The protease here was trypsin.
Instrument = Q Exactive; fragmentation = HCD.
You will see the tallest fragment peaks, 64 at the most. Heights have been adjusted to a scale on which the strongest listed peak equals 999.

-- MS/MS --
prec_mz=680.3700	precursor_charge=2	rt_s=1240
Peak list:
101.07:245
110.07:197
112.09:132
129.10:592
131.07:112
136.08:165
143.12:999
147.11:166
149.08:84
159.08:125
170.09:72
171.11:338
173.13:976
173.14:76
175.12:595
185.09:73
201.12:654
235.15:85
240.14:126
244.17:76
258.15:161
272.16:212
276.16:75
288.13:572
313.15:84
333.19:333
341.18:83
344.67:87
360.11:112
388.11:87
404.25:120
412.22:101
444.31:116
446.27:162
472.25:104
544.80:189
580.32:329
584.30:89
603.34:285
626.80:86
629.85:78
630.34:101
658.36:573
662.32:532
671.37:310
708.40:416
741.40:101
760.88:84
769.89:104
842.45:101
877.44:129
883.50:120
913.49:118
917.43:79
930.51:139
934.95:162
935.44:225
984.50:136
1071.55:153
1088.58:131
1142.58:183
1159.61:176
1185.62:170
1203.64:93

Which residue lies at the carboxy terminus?
Residue: arginine (R).

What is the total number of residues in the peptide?
Its length is 13 residues.

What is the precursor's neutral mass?
1358.725 Da, from (m/z − 1.00728) × 2.

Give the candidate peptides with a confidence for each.
TVASAATANEIRR (0.99)

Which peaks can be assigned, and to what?
- a(2), 173.13
- b(2), 201.12
- y(1), 175.12
- y(11)^2, 580.32
- precursor-H2O^2, 671.37
- b(3), 272.16
- y(10)^2, 544.80
- y(11)-NH3, 1142.58
- y(11), 1159.61
- b(12), 1185.62
- int VAS, 258.15
- y(10)-NH3, 1071.55
- y(8), 930.51
- y(9)-NH3, 984.50
- imm R-NH3, 112.09
- y(10), 1088.58
- int VAS-H2O, 240.14
- y(8)-NH3, 913.49
- y(3), 444.31
- y(7)-NH3, 842.45
- b(5)-H2O, 412.22
- y(6)-NH3, 741.40
- b(7)-H2O, 584.30
- b(4)-H2O, 341.18
- y(12)^2, 629.85
- a(3), 244.17

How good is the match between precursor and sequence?
By calculation the m/z is 680.3706, which means an error of -0.9 ppm.